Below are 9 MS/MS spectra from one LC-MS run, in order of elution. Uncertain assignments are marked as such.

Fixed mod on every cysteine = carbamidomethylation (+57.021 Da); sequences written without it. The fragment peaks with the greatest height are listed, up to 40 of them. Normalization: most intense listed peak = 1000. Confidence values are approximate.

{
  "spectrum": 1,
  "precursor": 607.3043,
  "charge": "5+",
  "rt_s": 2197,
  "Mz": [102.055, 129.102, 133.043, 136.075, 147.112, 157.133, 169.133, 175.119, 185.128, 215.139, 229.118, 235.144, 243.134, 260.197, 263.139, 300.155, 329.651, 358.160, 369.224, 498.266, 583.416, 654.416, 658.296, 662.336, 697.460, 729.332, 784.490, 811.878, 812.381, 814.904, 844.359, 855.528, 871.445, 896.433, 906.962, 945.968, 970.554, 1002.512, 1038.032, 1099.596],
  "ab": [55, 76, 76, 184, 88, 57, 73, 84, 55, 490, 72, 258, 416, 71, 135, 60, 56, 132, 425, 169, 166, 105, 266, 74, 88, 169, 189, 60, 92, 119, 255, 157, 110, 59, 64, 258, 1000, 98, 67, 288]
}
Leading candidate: VYAENAAGVGKPSHPSEPVLAIDACEPPR as its M+1 isotope (90%)
Annotation: 102.055 imm. E; 133.043 imm. C(cam); 136.075 imm. Y; 175.119 y_1; 235.144 a_2; 263.139 b_2; 300.155 internal AID; 329.651 y_5++; 369.224 y_3; 498.266 y_4; 658.296 y_5; 729.332 y_6; 844.359 y_7; 896.433 b_18++; 945.968 b_19++; 1002.512 b_20++; 1038.032 b_21++

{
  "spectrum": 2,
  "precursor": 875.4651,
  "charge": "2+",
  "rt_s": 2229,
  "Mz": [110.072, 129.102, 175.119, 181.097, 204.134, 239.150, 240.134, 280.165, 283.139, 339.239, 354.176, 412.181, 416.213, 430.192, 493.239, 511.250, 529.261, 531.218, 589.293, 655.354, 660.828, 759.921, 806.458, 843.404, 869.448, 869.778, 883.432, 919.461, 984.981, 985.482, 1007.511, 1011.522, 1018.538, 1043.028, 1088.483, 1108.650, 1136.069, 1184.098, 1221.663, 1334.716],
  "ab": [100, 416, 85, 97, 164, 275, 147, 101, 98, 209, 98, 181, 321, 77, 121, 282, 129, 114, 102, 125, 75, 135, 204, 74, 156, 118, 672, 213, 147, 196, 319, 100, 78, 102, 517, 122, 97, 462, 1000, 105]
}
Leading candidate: SGSPTVPIKPPCIPN[Deamidated]GK (90%)
Annotation: 129.102 y_1-H2O; 204.134 y_2; 339.239 internal PIK; 412.181 b_5-H2O; 416.213 y_4; 430.192 b_5; 511.250 b_6-H2O; 529.261 b_6; 759.921 y_14++; 883.432 y_8; 1011.522 y_9; 1221.663 y_11; 1334.716 b_13

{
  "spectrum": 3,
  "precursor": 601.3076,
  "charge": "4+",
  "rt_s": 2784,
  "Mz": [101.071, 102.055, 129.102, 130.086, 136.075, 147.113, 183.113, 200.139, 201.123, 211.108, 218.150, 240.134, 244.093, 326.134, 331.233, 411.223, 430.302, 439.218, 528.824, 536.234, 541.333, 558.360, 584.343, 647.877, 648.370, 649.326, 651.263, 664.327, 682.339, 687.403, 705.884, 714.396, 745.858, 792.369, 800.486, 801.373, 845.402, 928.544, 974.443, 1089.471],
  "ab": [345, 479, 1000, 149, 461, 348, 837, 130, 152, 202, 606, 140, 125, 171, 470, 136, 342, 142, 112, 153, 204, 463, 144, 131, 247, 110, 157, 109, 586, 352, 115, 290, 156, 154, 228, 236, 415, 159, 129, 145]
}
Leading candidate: EVDLKDYEDQQ[Ammonia-loss]KQLEQVIAK (55%); EVDLKDYEDQ[Ammonia-loss]QKQLEQVIAK (20%); other (25%)
Positional isomers that this scan does not fully resolve.
Annotation (best match): 101.071 imm. Q; 102.055 a_1; 129.102 y_1-H2O; 130.086 y_1-NH3; 136.075 imm. Y; 147.113 y_1; 200.139 y_2-H2O; 201.123 a_2; 211.108 b_2-H2O; 218.150 y_2; 240.134 internal Q[Ammonia-loss]K; 244.093 internal DQ; 326.134 b_3-H2O; 331.233 y_3; 430.302 y_4; 439.218 b_4-H2O; 528.824 y_9++; 536.234 internal KDYE; 541.333 y_5-NH3; 558.360 y_5; 584.343 y_10++; 648.370 y_11++; 649.326 y_16+++; 682.339 b_6-H2O; 687.403 y_6; 705.884 y_12++; 800.486 y_7; 845.402 b_7-H2O; 928.544 y_8; 974.443 b_8-H2O; 1089.471 b_9-H2O

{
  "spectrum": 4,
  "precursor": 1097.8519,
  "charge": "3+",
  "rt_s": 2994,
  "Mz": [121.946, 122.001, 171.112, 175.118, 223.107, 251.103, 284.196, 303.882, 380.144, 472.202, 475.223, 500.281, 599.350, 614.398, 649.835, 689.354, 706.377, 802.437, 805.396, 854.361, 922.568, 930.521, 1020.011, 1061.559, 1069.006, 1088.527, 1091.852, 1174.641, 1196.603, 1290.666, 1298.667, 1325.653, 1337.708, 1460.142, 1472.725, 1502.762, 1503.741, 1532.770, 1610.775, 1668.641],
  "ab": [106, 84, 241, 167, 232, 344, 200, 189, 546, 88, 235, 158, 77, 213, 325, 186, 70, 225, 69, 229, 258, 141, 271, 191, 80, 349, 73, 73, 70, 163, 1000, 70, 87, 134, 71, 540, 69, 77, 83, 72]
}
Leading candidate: Q[Ammonia-loss]REEQAEPDGTEEADKSAYLMGLNSADLLK (20%); QREEQ[Ammonia-loss]AEPDGTEEADKSAYLMGLNSADLLK (20%); other (60%)
Positional isomers that this scan does not fully resolve.
Annotation (best match): 854.361 b_7; 930.521 y_9; 1061.559 y_10; 1091.852 precursor-H2O+++; 1174.641 y_11; 1337.708 y_12; 1460.142 b_27++; 1668.641 b_15

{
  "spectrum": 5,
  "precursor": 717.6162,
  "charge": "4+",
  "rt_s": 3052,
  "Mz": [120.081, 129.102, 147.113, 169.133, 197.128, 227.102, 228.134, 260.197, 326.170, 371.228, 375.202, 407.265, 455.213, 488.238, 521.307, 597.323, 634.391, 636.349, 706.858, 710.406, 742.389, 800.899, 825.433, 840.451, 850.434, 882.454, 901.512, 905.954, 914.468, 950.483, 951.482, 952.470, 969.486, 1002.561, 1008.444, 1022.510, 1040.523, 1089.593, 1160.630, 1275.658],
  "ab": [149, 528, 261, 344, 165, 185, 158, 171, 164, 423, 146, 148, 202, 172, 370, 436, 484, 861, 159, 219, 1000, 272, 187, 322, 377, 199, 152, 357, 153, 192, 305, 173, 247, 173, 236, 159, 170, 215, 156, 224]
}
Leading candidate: KIEPELDGSAQVTSHDASTN[Ammonia-loss]GLINFIK (70%); other (30%)
Annotation: 120.081 imm. F; 129.102 y_1-H2O; 147.113 y_1; 227.102 internal EP; 228.134 internal QV; 260.197 y_2; 371.228 b_3; 375.202 internal INF; 407.265 y_3; 455.213 internal PELD; 521.307 y_4; 597.323 b_5; 634.391 y_5; 706.858 y_13++; 710.406 b_6; 800.899 y_15++; 825.433 b_7; 850.434 y_16++; 882.454 b_8; 901.512 y_8; 905.954 y_17-NH3++; 914.468 y_17++; 951.482 b_9-H2O; 969.486 b_9; 1002.561 y_9; 1022.510 b_10-H2O; 1040.523 b_10; 1089.593 y_10; 1160.630 y_11; 1275.658 y_12

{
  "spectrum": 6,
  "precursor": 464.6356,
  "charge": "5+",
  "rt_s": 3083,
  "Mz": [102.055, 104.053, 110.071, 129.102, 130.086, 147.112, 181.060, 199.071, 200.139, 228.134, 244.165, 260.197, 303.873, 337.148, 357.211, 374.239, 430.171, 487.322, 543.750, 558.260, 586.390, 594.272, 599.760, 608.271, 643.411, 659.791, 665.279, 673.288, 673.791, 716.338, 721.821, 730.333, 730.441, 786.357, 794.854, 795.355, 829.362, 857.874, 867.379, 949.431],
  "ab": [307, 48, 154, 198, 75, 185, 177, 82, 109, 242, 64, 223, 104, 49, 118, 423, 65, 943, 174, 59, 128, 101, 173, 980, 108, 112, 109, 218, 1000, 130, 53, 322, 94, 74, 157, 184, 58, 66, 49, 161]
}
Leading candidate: TREGNDLYHEMIESGVINLK as its M+1 isotope (99%)
Annotation: 102.055 imm. E; 104.053 imm. M; 110.071 imm. H; 129.102 y_1-H2O; 130.086 y_1-NH3; 147.112 y_1; 200.139 internal IN-CO; 228.134 internal IN; 244.165 y_4++; 260.197 y_2; 337.148 b_6++; 357.211 y_3-NH3; 374.239 y_3; 430.171 internal YHE; 487.322 y_4; 543.750 b_9++; 558.260 b_5; 586.390 y_5; 599.760 b_10-NH3++; 608.271 b_10++; 643.411 y_6; 665.279 b_11-NH3++; 673.288 b_6; 673.791 b_11++; 721.821 b_12-NH3++; 730.333 b_12++; 730.441 y_7; 794.854 b_13++; 795.355 b_13++ isotope; 829.362 b_14-H2O++; 857.874 b_15-H2O++; 949.431 b_8

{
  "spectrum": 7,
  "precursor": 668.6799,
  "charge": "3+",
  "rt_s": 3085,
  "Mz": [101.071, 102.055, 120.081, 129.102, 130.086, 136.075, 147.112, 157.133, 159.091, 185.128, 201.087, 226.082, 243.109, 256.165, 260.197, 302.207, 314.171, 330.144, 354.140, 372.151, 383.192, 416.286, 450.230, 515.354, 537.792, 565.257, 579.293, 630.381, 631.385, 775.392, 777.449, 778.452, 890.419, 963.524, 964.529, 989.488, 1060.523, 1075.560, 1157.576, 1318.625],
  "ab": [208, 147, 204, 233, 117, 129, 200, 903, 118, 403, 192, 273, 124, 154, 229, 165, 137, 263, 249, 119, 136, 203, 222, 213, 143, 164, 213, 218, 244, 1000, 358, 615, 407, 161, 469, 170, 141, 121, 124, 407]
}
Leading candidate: no peptide assigned

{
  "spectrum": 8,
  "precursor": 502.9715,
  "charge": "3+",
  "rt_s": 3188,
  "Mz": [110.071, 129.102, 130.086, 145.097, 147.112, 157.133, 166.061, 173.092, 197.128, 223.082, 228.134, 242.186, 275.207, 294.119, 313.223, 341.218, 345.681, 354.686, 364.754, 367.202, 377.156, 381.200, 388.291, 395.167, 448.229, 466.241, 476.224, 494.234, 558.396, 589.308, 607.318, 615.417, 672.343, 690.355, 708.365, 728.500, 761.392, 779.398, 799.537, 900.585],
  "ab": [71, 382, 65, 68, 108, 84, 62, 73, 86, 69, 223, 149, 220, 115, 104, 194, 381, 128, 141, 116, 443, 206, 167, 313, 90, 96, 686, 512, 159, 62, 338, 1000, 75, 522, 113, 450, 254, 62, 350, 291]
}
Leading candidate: [Formyl]-HGATVLTALGGILKK (85%); other (15%)
Annotation: 110.071 imm. H; 129.102 y_1-H2O; 130.086 y_1-NH3; 145.097 internal AT-CO; 147.112 y_1; 166.061 b_1; 173.092 internal AT; 223.082 b_2; 228.134 internal LGG; 242.186 internal LK; 275.207 y_2; 294.119 b_3; 341.218 internal LGGI; 345.681 b_7-H2O++; 354.686 b_7++; 364.754 y_7++; 377.156 b_4-H2O; 381.200 b_8-H2O++; 388.291 y_3; 395.167 b_4; 466.241 a_5; 476.224 b_5-H2O; 494.234 b_5; 558.396 y_5; 589.308 b_6-H2O; 607.318 b_6; 615.417 y_6; 690.355 b_7-H2O; 708.365 b_7; 728.500 y_7; 761.392 b_8-H2O; 779.398 b_8; 799.537 y_8; 900.585 y_9

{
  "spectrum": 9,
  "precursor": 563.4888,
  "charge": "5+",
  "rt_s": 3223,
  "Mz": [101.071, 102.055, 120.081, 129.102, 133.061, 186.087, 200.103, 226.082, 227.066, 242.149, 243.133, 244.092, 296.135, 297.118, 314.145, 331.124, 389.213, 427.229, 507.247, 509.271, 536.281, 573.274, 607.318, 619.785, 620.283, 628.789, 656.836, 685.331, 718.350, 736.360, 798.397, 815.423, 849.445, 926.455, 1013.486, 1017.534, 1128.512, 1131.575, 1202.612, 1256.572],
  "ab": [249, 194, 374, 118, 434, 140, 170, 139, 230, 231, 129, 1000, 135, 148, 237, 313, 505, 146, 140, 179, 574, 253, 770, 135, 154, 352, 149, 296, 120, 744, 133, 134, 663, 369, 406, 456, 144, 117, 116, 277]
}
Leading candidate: DQSPGKGTLEDQIIQANPALEAFGNAK as its M+1 isotope (99%)
Annotation: 101.071 imm. Q; 102.055 imm. E; 120.081 imm. F; 129.102 y_1-H2O; 186.087 internal AN; 200.103 internal QA; 226.082 b_2-H2O; 227.066 b_2-NH3; 242.149 internal QI; 243.133 internal LE; 244.092 b_2; 314.145 internal QAN; 331.124 b_3; 389.213 y_4; 427.229 internal IQAN; 507.247 b_10++; 509.271 y_10++; 536.281 y_5; 607.318 y_6; 619.785 b_12-H2O++; 620.283 b_12-H2O++ isotope; 628.789 b_12++; 656.836 y_13-H2O++; 685.331 b_13++; 718.350 y_7-H2O; 736.360 y_7; 849.445 y_8; 1013.486 b_10; 1017.534 y_10; 1128.512 b_11; 1131.575 y_11; 1202.612 y_12; 1256.572 b_12

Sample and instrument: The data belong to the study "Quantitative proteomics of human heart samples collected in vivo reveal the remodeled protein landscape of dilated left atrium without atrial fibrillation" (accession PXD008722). Sample organism: Homo sapiens. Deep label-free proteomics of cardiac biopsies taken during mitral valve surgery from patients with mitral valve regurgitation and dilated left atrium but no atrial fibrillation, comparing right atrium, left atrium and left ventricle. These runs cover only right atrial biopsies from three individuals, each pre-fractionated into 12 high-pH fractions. Conditions of this sample: material: right atrium biopsy; clinical group: mitral valve regurgitation; fraction: 8. The protein sample was treated with trypsin for digestion. Acquired on Q Exactive with HCD.